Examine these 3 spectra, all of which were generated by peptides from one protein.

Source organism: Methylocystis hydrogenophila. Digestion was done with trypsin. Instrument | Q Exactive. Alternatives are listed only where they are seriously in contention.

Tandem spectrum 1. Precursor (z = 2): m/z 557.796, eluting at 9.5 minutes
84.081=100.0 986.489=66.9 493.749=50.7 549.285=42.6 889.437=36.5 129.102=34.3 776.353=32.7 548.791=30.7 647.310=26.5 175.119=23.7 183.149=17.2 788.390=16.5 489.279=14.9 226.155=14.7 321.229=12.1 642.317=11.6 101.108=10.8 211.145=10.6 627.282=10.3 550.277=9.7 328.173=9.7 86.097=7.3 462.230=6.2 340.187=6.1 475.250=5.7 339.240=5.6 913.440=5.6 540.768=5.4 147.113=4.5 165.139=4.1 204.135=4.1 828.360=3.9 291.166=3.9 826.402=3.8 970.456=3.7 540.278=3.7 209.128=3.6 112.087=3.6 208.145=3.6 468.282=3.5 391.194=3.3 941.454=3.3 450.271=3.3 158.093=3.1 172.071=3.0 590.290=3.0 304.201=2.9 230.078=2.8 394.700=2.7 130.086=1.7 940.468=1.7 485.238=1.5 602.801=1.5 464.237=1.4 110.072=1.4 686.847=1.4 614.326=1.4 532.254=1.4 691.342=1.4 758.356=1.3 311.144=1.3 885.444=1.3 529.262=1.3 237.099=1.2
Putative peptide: KPLEGQASER
Reliability: confident, 99%
Could also be: nothing close
Assignments:
84.081  immonium K-NH3
86.097  immonium L/I
101.108  a1
112.087  immonium R-NH3
158.093  y1-NH3
175.119  y1
183.149  int(PL-CO)
208.145  b2-H2O
209.128  b2-NH3
211.145  int(PL)
226.155  b2
321.229  b3-H2O
339.240  b3
340.187  int(PLE)
391.194  y3
450.271  b4-H2O
462.230  y4
468.282  b4
485.238  y9-NH3^2
493.749  y9^2
548.791  prec-H2O^2
549.285  prec-NH3^2
590.290  y5
647.310  y6
776.353  y7
889.437  y8
940.468  b9
986.489  y9

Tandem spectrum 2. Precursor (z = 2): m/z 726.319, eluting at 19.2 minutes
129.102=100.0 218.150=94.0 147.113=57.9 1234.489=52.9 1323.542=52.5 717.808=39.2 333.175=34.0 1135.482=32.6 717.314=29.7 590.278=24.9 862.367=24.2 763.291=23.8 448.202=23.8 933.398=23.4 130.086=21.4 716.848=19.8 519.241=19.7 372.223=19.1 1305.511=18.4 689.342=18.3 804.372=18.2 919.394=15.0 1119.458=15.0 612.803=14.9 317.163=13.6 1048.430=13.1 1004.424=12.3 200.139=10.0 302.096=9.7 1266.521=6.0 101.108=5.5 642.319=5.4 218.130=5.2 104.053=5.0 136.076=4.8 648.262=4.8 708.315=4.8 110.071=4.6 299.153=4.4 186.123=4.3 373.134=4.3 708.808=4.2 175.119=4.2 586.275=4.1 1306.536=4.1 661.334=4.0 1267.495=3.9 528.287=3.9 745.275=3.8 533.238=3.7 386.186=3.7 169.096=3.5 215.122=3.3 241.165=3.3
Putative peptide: KGMSEDDVAADDAK
Reliability: confident, 99%
Could also be: nothing close
Assignments:
101.108  a1
104.053  immonium M
129.102  y1-H2O
130.086  y1-NH3
147.113  y1
169.096  b2-NH3
186.123  b2
200.139  y2-H2O
218.150  y2
299.153  b3-H2O
302.096  int(ADD)
317.163  b3
333.175  y3
373.134  int(AADD)
386.186  b4-H2O
448.202  y4
519.241  y5
533.238  b5
590.278  y6
648.262  b6
689.342  y7
717.314  prec-H2O^2
717.808  prec-NH3^2
745.275  b7-H2O
763.291  b7
804.372  y8
862.367  b8
919.394  y9
933.398  b9
1004.424  b10
1048.430  y10
1119.458  b11
1135.482  y11
1234.489  b12
1266.521  y12
1305.511  b13
1323.542  y13

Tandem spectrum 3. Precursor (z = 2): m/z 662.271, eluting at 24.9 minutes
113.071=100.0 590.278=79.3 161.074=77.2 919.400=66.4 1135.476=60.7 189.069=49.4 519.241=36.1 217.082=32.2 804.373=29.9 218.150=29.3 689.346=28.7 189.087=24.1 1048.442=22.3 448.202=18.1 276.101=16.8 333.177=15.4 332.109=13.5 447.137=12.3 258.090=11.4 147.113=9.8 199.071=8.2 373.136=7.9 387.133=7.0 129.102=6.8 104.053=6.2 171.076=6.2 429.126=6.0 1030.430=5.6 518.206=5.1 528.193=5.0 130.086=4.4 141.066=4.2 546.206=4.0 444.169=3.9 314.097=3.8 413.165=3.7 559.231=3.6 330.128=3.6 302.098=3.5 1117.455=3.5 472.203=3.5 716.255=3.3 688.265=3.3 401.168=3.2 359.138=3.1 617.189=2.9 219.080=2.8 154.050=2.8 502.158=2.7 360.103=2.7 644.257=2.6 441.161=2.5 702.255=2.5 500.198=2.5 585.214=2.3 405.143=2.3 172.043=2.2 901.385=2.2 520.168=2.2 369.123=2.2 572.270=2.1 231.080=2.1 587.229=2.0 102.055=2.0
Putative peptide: GMSEDDVAADDAK
Reliability: confident, 99%
Could also be: nothing close
Assignments:
102.055  immonium E
104.053  immonium M
129.102  y1-H2O
130.086  y1-NH3
147.113  y1
161.074  a2
189.069  b2
189.087  int(SE-CO)
199.071  int(SE-H2O)
217.082  int(SE)
218.150  y2
219.080  int(MS)
258.090  b3-H2O
276.101  b3
302.098  int(ADD)
314.097  int(SED-H2O)
330.128  int(DDV)
332.109  int(SED)
333.177  y3
360.103  int(EDD)
373.136  int(AADD)
387.133  b4-H2O
401.168  int(DDVA)
405.143  b4
447.137  int(SEDD)
448.202  y4
502.158  b5-H2O
519.241  y5
520.168  b5
559.231  y11-H2O^2
572.270  y6-H2O
590.278  y6
617.189  b6-H2O
689.346  y7
716.255  b7-H2O
804.373  y8
901.385  y9-H2O
919.400  y9
1030.430  y10-H2O
1048.442  y10
1117.455  y11-H2O
1135.476  y11

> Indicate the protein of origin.
Sec-independent protein translocase protein TatA (tatA, A0A3G8M3N6, Methylocystis rosea).

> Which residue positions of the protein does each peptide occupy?
KGMSEDDVAADDAK (42-55), GMSEDDVAADDAK (43-55), KPLEGQASER (56-65).

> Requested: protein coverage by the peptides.
The covered part amounts to 24 of 78 residues (31%).